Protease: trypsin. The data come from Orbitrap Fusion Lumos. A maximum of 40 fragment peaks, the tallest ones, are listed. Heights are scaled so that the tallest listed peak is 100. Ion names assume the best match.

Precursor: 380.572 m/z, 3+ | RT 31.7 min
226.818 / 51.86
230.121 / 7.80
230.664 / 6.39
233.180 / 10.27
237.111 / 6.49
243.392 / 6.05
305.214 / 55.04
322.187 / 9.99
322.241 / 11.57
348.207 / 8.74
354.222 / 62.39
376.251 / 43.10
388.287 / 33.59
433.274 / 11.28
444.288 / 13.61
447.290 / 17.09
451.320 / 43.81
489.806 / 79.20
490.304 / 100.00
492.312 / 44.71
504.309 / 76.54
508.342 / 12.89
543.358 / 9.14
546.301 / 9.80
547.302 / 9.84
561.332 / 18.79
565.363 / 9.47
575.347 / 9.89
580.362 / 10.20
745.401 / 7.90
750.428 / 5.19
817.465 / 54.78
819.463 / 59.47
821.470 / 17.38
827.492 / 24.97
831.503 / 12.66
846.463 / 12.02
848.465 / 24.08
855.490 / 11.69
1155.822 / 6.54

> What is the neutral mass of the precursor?
1138.694 Da, which is the difference m/z − 1.00728 multiplied by 3.

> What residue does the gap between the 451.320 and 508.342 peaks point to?
Spacing 57.022 -> glycine (G), residue mass 57.021.

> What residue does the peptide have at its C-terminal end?
Lysine, symbol K.

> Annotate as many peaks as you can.
305.214 is whole tag, 354.222 is y5++, 376.251 is b1+, 433.274 is b2+, 451.320 is y1+, 504.309 is b3+, 508.342 is y2+, 561.332 is b4+

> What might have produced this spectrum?
  [+304.2071]-AGAGAGK[+304.2071]	0.98

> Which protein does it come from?
DNA 3'-5' helicase (B9G79_03685, A0A1Z3N5H0), residues 15 to 21; number of other genes with the same peptide: 3.

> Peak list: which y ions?
y1, y2 and y5.

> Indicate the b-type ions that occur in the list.
b1, b2, b3 and b4.

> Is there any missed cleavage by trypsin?
Zero missed sites.